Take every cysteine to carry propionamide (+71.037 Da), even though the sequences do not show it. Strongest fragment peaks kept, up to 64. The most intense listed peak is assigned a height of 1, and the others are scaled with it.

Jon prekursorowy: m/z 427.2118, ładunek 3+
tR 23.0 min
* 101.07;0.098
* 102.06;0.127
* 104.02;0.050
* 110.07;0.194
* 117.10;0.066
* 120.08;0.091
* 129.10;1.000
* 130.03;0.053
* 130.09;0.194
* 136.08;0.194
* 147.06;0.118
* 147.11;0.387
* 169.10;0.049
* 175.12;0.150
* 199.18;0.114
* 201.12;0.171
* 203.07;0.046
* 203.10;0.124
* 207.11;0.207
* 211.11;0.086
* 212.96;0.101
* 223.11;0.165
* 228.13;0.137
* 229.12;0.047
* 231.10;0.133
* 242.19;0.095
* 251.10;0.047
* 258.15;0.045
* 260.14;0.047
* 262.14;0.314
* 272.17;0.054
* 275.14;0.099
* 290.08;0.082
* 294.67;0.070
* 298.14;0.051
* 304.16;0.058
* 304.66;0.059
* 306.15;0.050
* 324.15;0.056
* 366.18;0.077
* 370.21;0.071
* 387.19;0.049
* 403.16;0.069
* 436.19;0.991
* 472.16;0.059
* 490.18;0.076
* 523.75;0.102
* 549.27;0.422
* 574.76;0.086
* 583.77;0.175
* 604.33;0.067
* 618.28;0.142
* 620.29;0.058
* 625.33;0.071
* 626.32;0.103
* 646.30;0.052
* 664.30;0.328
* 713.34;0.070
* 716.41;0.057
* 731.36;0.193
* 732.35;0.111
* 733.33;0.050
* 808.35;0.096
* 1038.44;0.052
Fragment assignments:
147.11  y1 +K
262.14  y2 +D
436.19  y3 +C
549.27  y4 +L
275.14  y4^2+
664.30  y5 +D
808.35  y7 +GS
1038.44  y9 +TE
583.77  y10^2+ +K
242.19  b2 +LK
731.36  b7
366.18  b7^2+
129.10  y1-H2O
130.09  y1-NH3
574.76  y10-H2O^2+
713.34  b7-H2O
201.12  internal DL-CO
203.10  internal TE-CO
229.12  internal DL
231.10  internal TE
290.08  internal CD
403.16  internal DLC
102.06  Imm-E
Candidates, best first: {"LKTEGSDLCDK": 0.99}
Molecular formula: C52H90N14O21S | Theoretical neutral mass: 1278.6126 Da | Precursor error: +0.8 ppm | Intensity explained: 60% | Bonds covered: 8 of 10 | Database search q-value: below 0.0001 | Protein match: Dolichyl-diphosphooligosaccharide--protein glycosyltransferase subunit 1 (RPN1, A0AAA9TFB6) | Position in protein: 632-642 | Organism: Bos taurus | Measured neutral mass: 1278.614 Da

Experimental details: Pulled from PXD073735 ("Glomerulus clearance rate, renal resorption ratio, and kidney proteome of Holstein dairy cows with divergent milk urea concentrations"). The biological source of the sample is Bos taurus. Sample details: strain: German Holstein; material: kidney cortex and medulla; medium: total mixed ration, 15% crude protein. The protease used was trypsin. The mass spectrometer was Q Exactive HF.